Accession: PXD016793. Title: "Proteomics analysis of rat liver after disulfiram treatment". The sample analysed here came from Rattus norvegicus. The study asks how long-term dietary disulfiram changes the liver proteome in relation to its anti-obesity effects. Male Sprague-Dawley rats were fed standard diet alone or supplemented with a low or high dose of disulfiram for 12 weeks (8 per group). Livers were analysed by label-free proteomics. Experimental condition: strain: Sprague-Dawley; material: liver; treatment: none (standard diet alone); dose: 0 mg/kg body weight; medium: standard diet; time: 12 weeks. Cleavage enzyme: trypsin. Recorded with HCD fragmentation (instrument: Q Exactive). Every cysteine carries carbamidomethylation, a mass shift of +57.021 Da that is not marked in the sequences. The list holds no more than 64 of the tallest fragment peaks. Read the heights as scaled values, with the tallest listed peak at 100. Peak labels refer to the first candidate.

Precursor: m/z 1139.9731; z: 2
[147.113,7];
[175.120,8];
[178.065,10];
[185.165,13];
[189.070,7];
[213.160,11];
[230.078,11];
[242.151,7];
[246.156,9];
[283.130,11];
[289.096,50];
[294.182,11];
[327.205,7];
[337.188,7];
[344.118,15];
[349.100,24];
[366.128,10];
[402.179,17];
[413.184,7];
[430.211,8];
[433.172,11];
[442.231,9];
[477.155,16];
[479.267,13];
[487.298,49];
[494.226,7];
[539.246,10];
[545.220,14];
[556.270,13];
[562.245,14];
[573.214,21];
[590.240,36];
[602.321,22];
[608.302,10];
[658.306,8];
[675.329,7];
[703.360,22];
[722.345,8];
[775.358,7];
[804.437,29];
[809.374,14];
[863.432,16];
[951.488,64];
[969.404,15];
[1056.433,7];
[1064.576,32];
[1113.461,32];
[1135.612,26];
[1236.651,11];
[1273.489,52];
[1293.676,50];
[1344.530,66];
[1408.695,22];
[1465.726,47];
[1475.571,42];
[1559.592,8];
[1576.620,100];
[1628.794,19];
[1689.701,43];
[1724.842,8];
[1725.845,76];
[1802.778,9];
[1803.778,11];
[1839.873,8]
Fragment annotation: y1 at 147.113, b2 at 189.070, internal ACG at 289.096, y2 at 294.182, b3 at 349.100, internal CQL at 402.179, b4 at 477.155, y4 at 479.267, a5 at 562.245, b5-NH3 at 573.214, b5 at 590.240, y5 at 608.302, y6 at 722.345, y7 at 809.374, y8 at 969.404, y9 at 1056.433, y10 at 1113.461, y11 at 1273.489, y12 at 1344.530, y13 at 1475.571, y14-NH3 at 1559.592, y14 at 1576.620, y15 at 1689.701, y16 at 1802.778, y16 isotope at 1803.778
Match: GMCQLITMACGSCSNENAFK [99%]
Mods: only the fixed ones
Monoisotopic mass: 2277.9309 Da
Error: +0.3 ppm
Share of listed intensity explained: 47%
From protein: 4-aminobutyrate aminotransferase, mitochondrial (Abat, P50554)
Position in protein: 154-173
Residues whose order the peaks leave open: G1-M2, N17-A18